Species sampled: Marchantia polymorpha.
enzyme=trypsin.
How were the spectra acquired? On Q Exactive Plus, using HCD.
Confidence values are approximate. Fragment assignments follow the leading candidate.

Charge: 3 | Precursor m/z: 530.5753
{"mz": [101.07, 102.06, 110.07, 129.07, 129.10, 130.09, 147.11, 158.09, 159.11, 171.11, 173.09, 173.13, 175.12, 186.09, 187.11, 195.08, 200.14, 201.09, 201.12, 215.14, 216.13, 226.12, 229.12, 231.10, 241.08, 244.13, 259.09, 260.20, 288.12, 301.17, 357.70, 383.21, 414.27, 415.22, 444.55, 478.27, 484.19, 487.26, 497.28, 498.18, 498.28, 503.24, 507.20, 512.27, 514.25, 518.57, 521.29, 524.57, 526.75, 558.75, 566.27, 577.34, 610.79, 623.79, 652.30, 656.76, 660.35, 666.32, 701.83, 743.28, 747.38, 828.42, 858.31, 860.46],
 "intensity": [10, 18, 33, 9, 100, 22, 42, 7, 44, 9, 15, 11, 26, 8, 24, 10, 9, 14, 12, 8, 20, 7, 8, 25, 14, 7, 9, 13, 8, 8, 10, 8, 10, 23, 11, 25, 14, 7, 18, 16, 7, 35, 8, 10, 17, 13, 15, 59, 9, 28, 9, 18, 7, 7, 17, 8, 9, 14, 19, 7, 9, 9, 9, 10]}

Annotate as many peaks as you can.
129.10: y1-H2O
524.57: p-H2O(3+)
147.11: y1
110.07: immonium H
558.75: y10(2+)
231.10: a2
478.27: y4
415.22: y7(2+)
130.09: y1-NH3
102.06: a1
577.34: y5
498.18: b9-H2O(2+)
241.08: b2-H2O
666.32: y12(2+)
260.20: y2
444.55: y12(3+)
357.70: y6(2+)
414.27: y4-CH4SO
259.09: b2
858.31: b8-H2O
526.75: y10-CH4SO(2+)
507.20: b9(2+)
656.76: b12-H2O(2+)
383.21: y7-CH4SO(2+)
743.28: b7-H2O

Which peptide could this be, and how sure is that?
1. EESKGN[+0.9840]DDHVAM[+15.9949]IK	fairly confident